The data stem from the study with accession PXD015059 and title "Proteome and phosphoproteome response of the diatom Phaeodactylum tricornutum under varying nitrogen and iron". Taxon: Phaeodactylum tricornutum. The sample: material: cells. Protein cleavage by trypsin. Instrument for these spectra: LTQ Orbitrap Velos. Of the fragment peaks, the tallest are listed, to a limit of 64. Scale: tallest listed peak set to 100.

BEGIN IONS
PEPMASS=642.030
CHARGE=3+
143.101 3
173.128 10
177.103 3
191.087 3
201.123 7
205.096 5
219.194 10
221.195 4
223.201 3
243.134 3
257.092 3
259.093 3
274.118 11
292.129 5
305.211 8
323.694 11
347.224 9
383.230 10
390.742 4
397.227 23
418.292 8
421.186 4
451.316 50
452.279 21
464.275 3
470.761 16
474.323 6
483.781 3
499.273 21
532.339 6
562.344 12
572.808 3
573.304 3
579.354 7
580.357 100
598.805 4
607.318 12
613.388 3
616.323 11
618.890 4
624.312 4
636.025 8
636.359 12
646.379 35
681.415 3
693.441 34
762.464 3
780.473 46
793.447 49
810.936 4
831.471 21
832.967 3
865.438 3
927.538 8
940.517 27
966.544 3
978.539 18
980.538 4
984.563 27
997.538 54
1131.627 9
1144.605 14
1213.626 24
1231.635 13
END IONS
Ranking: {"[iTRAQ8plex]-LNNFFGFSIEK[iTRAQ8plex]": "confident"}
Mods: an iTRAQ 8-plex tag on the N-terminus and an iTRAQ 8-plex tag on K11 | Calculated monoisotopic mass: 1923.0716 Da | Bond coverage: 10 of 10 | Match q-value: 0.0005 | Residues whose order the peaks leave open: none
Matched peaks: 451.316 -> y1, 580.357 -> y2, 693.441 -> y3, 347.224 -> y3++, 780.473 -> y4, 390.742 -> y4++, 927.538 -> y5, 464.275 -> y5++, 984.563 -> y6, 1131.627 -> y7, 418.292 -> b1, 532.339 -> b2, 646.379 -> b3, 793.447 -> b4, 940.517 -> b5, 997.538 -> b6, 1144.605 -> b7, 1231.635 -> b8, 562.344 -> y2-H2O, 762.464 -> y4-H2O, 966.544 -> y6-H2O, 483.781 -> y6-H2O++, 1213.626 -> b8-H2O, 636.025 -> parent-H2O+++, 636.359 -> parent-NH3+++, 173.128 -> SI-CO internal, 177.103 -> FG-CO internal, 201.123 -> SI internal, 205.096 -> FG internal, 243.134 -> IE internal, 274.118 -> GFS-H2O internal, 292.129 -> GFS internal, 305.211 -> intact tag